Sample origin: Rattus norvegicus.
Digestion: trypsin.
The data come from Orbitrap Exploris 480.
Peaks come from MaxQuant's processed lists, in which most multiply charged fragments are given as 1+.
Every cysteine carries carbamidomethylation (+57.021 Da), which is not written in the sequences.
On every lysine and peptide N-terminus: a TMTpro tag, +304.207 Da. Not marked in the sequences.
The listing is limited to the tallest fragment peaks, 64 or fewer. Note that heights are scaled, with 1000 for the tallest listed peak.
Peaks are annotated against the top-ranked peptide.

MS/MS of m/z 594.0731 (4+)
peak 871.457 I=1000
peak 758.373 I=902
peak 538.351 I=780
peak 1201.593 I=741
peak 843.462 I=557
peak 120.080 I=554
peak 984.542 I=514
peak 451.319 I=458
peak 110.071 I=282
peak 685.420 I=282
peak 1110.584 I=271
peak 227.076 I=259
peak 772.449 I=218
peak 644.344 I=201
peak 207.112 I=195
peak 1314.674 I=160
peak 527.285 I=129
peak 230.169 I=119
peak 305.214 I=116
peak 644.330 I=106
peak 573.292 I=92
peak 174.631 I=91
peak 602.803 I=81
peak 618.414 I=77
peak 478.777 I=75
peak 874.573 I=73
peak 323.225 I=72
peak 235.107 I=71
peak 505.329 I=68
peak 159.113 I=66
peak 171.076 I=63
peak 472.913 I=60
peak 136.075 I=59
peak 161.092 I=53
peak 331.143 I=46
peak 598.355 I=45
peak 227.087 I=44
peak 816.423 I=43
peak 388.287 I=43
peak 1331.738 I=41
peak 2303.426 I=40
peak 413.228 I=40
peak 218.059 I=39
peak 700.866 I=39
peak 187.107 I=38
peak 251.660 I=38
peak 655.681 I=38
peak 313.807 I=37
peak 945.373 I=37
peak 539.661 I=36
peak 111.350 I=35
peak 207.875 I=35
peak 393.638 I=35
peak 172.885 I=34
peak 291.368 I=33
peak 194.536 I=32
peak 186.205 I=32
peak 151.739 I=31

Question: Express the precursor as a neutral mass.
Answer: 2372.263 Da, which is the difference m/z − 1.00728 multiplied by 4.

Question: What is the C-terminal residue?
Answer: K = lysine.

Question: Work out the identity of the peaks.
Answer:
- 871.457: b5
- 758.373: b4
- 538.351: y2
- 1201.593: b8
- 843.462: a5
- 120.080: imm(F)
- 984.542: b6
- 451.319: y1
- 110.071: imm(H)
- 685.420: y3
- 772.449: y4
- 207.112: internal-SF-28
- 1314.674: b9
- 305.214: whole tag
- 644.330: b3
- 235.107: internal-SF
- 159.113: internal-SV-28
- 331.143: internal-ICG
- 218.059: internal-CG
- 187.107: internal-SV

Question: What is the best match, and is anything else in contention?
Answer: SHDNIICGITSVSFSK - very strong

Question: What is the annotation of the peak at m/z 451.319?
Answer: Ion y1 is the peak at m/z 451.319: the last residue (K), charge 1+.

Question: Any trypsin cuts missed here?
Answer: No missed sites.

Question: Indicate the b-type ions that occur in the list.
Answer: b3, b4, b5, b6, b8 and b9.

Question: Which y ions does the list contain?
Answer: y1, y2, y3 and y4.